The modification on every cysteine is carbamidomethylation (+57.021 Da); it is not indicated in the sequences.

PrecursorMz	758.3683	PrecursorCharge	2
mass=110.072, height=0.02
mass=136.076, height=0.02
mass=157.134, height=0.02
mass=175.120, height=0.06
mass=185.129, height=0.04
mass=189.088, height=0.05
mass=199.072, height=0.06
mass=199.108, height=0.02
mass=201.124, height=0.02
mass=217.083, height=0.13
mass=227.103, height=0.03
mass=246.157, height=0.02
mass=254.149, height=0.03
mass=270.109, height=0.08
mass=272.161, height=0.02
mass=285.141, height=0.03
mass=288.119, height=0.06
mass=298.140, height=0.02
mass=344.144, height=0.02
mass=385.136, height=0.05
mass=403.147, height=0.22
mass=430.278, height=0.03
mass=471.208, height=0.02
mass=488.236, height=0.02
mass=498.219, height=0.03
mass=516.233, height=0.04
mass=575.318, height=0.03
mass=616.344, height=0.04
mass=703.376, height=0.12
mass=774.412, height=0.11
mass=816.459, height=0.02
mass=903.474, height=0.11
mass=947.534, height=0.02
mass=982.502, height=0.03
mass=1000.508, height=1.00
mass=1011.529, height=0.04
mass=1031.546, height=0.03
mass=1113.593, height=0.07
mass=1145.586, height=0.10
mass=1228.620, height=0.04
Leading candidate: DTADLPEASGEAIAR 99%
Molecular formula: C62H102N18O26
Calculated mass: 1514.7213 Da
Share of listed intensity explained: 82%
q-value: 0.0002
From protein: PAC2 family protein (SRIMR7_33250, A0ABY3ZC89)
Protein's organism: Streptomyces rimosus
Observed mass: 1514.722 Da
Matched peaks: 1000.508: y10; 403.147: b4; 217.083: b2; 703.376: y7; 774.412: y8; 270.109: b3-18; 1113.593: y11; 288.119: b3; 175.120: y1; 199.072: b2-18; 189.088: a2; 385.136: b4-18; 1228.620: y12; 616.344: y6; 185.129: internal-AI; 516.233: b5; 227.103: internal-PE; 430.278: y4; 982.502: y10-18; 498.219: b5-18; 199.108: internal-PE-28; 298.140: internal-PEA; 488.236: a5; 246.157: y2; 157.134: internal-AI-28

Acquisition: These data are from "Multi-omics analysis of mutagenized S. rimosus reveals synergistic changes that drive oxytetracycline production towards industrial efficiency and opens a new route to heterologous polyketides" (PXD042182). The sample comes from Streptomyces rimosus subsp. rimosus. Sample conditions: material: cells. The protein sample was treated with trypsin for digestion. MS instrument: Q Exactive HF. Fragment m/z values are singly charged equivalents where a charge could be assigned, and as recorded otherwise.